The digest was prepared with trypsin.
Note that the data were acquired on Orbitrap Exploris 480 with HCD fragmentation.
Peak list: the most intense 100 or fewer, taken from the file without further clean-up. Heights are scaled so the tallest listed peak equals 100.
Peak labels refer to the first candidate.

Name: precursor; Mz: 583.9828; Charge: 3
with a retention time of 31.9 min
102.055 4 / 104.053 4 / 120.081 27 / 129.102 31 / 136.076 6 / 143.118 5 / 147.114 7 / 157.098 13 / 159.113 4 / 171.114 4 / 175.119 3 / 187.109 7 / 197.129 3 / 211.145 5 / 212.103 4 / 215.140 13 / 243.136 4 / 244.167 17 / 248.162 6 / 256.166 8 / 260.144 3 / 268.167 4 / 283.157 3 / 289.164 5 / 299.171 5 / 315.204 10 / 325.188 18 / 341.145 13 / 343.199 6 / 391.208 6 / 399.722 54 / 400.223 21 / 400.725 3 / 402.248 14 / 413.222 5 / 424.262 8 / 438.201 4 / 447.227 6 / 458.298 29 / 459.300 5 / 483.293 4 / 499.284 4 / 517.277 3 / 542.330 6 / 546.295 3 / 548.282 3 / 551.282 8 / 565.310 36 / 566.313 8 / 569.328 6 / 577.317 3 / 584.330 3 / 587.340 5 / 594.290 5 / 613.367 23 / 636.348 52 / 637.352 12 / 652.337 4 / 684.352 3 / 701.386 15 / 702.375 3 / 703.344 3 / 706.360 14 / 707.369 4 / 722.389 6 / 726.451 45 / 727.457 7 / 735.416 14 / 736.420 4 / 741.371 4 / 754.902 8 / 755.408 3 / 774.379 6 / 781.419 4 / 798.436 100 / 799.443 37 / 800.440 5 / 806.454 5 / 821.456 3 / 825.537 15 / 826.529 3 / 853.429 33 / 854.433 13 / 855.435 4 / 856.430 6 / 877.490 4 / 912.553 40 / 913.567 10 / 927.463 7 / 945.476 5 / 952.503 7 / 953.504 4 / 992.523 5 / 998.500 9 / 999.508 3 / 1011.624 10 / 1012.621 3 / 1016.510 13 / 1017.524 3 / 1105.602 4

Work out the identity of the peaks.
102.06 [immonium E] | 104.05 [immonium M] | 120.08 [immonium F] | 129.10 [y1-H2O] | 147.11 [y1] | 248.16 [y2] | 260.14 [b2] | 289.16 [b5^2] | 341.15 [internal PNE] | 391.21 [y7-NH3^2] | 399.72 [y7^2] | 400.22 [y7^2 M+1] | 400.73 [y7^2 M+2] | 438.20 [internal PNEP] | 447.23 [internal FGIE] | 458.30 [y4] | 459.30 [y4 M+1] | 551.28 [internal PNEPI] | 569.33 [y5-H2O] | 577.32 [b5] | 587.34 [y5] | 684.35 [y6-NH3] | 701.39 [y6] | 706.36 [b6] | 707.37 [b6 M+1] | 781.42 [y7-NH3] | 798.44 [y7] | 799.44 [y7 M+1] | 800.44 [y7 M+2] | 853.43 [b7] | 854.43 [b7 M+1] | 855.44 [b7 M+2] | 952.50 [b8] | 953.50 [b8 M+1]

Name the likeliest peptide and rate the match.
#1 MKFGIEFVPNEPITK [0.99]
Probable co-eluting peptide: ELSGMKLDAAVAYLNR (3+, m/z 584.31): 175.12 [y1] | 243.14 [b2] | 402.25 [y3] | 565.31 [y4] | 636.35 [y5] | 735.42 [y6] | 806.45 [y7] | 877.49 [y8] | 945.48 [b9] | 992.52 [y9] | 1016.51 [b10] | 1105.60 [y10]